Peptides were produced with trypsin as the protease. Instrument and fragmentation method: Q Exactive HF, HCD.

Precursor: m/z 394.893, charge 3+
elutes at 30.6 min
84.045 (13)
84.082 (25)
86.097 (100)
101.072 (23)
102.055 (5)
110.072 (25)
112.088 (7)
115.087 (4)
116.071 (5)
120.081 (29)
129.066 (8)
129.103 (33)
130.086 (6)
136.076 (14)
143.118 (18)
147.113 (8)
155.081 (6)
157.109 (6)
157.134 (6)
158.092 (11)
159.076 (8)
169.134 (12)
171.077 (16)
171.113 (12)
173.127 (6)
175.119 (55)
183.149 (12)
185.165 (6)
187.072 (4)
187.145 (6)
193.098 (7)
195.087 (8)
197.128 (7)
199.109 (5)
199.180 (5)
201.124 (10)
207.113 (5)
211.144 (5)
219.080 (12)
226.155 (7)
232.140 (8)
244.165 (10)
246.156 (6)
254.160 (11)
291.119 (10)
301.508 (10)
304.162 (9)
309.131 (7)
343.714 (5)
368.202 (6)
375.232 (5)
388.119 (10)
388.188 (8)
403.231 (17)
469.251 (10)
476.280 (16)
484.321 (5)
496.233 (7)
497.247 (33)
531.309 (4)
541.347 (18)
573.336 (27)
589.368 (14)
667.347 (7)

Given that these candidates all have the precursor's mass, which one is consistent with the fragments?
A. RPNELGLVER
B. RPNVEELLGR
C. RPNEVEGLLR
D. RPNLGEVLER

RPNELGLVER, listed as A. Ion matches (b and y): 9 for A, 4 for B, 5 for C and 5 for D.

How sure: 99%
Matched peaks: {"imm. E-H2O": 84.05, "imm. L/I": 86.10, "imm. E": 102.06, "imm. R-NH3": 112.09, "y1-H2O": 157.11, "y1-NH3": 158.09, "y1": 175.12, "b2": 254.16, "y2": 304.16, "y6²⁺": 343.71, "b3": 368.20, "y3": 403.23, "a4": 469.25, "b4": 497.25, "y5": 573.34, "b6": 667.35}